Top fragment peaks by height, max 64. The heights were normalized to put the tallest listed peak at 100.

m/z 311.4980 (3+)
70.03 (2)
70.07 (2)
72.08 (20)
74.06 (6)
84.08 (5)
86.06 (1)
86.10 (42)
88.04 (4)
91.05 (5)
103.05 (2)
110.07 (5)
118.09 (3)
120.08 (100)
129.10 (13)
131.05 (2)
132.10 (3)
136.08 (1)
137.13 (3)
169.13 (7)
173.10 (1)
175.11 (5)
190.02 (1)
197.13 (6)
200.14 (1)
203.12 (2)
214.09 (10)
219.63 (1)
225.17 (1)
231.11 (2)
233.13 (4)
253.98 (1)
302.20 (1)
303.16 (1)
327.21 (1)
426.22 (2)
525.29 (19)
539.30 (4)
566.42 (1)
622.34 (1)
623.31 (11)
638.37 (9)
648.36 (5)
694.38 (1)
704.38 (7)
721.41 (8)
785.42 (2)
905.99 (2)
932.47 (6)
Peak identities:
120.08	F immonium
86.10	L/I immonium
72.08	V immonium
525.29	y(5)
638.37	y(6)
721.41	y(7)-CH4SO
932.47	precursor
110.07	H immonium
175.11	y(2)
118.09	y(1)
785.42	y(7)
231.11	b(2)-CH4SO
694.38	b(6)-CH4SO
327.21	internal LGR
Interpretation: FM(+15.99)LGRHGV
Posterior probability: 0.99
Mods: oxidation on M2
Theoretical neutral mass: 931.4698 Da
Precursor mass error: +2.5 ppm
Share of listed intensity explained: 65%
Protein: 26S proteasome non-ATPase regulatory subunit 2 (PSMD2, Q13200)
Precursor neutral mass: 931.472 Da
Residues whose order the peaks leave open: G4-H6

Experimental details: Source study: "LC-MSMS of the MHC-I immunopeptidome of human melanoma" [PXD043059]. The sample analysed here came from Homo sapiens. Recorded for this sample: extract: MHC class I immunoprecipitated peptides. Keep in mind that nobody digested this sample with a protease before measuring it. Measurements were performed with orbitrap as the instrument.